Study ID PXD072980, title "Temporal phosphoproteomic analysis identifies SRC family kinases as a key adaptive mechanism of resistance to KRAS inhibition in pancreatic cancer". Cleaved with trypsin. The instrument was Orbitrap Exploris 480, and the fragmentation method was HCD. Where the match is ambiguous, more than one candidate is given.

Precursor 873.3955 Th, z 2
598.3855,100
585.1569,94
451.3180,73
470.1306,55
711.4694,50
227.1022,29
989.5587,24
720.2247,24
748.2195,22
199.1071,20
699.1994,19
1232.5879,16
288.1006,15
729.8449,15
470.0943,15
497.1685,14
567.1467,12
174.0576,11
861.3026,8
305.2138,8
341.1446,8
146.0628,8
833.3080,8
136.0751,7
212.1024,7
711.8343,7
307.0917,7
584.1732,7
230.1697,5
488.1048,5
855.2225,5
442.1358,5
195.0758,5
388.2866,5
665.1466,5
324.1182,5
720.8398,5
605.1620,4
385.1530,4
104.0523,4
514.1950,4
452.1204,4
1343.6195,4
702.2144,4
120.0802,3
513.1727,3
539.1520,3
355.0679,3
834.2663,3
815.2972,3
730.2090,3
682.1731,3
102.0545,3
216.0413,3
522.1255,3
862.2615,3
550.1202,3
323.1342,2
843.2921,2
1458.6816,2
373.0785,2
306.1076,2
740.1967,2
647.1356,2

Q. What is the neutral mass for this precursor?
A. 1744.776 Da, i.e. (m/z − 1.00728) × 2.

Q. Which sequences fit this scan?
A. (ac)-MNPEY(ph)DYLFK(tmtpro), 99%

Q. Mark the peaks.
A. 102.0545 -> E immonium, 104.0523 -> M immonium, 120.0802 -> F immonium, 136.0751 -> Y immonium, 146.0628 -> a1, 174.0576 -> b1, 199.1071 -> int. PE-CO, 212.1024 -> int. NP, 216.0413 -> Y(ph) immonium, 227.1022 -> int. PE, 288.1006 -> b2, 305.2138 -> tag ion, 323.1342 -> int. NPE-H2O, 341.1446 -> int. NPE, 355.0679 -> int. EY(ph)-H2O, 373.0785 -> int. EY(ph), 385.1530 -> b3, 451.3180 -> y1, 452.1204 -> int. PEY(ph)-H2O, 470.0943 -> int. EY(ph)D-H2O, 470.1306 -> int. PEY(ph), 488.1048 -> int. EY(ph)D, 497.1685 -> b4-NH3, 514.1950 -> b4, 522.1255 -> int. Y(ph)DY, 584.1732 -> int. NPEY(ph), 585.1569 -> int. PEY(ph)D, 598.3855 -> y2, 711.4694 -> y3, 720.8398 -> y8-H2O++, 729.8449 -> y8++, 740.1967 -> b5-NH3, 748.2195 -> int. PEY(ph)DY, 855.2225 -> b6-NH3, 861.3026 -> int. PEY(ph)DYL, 989.5587 -> y5, 1232.5879 -> y6, 1343.6195 -> y7-H2O, 1458.6816 -> y8

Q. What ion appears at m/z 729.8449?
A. m/z 729.8449 is identified as y8++, representing the last 8 residues (PEYDYLFK), charge 2+.

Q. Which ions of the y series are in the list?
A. y1, y2, y3, y5, y6 and y8.

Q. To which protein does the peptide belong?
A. Ras-related protein Rab-1A (RAB1A, P62820), residues 4 to 13 (not unique: other genes encoding it, 1).

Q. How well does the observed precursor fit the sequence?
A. The calculated m/z equals 873.3945; accordingly, the error equals +1.2 ppm.